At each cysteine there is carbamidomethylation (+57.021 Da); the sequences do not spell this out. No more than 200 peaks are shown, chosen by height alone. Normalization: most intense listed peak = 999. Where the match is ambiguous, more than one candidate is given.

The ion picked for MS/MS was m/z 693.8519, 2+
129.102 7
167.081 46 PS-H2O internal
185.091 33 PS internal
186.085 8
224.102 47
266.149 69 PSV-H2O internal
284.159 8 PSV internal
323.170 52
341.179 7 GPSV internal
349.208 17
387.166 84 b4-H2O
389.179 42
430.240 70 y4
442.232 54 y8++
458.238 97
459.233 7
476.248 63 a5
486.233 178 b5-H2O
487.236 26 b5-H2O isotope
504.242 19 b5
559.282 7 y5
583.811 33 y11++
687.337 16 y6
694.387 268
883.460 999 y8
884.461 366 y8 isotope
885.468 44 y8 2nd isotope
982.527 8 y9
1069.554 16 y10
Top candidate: YGPSVPVQEPTGR - 0.90
Theoretical neutral mass: 1385.6939 Da | Error: -3.4 ppm | Intensity explained: 80% | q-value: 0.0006 | Source protein: Phosphoribosylformylglycinamidine synthase (purL, Q88P16) | Residues: 60-72 | Measured neutral mass: 1385.689 Da | Residues the ladder does not order: Y1-G2, P6-V7, P10-R13

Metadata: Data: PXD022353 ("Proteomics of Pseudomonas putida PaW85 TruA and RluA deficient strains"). Material from Pseudomonas putida KT2440 was analysed. Recorded for this sample: strain: PaW85 (KT2440 isogenic); material: whole cells; genotype: rluA deletion; medium: M9 glucose + casamino acids; time: mid-log phase. The protein sample was treated with trypsin for digestion. The experiment used LTQ Orbitrap XL as its mass spectrometer.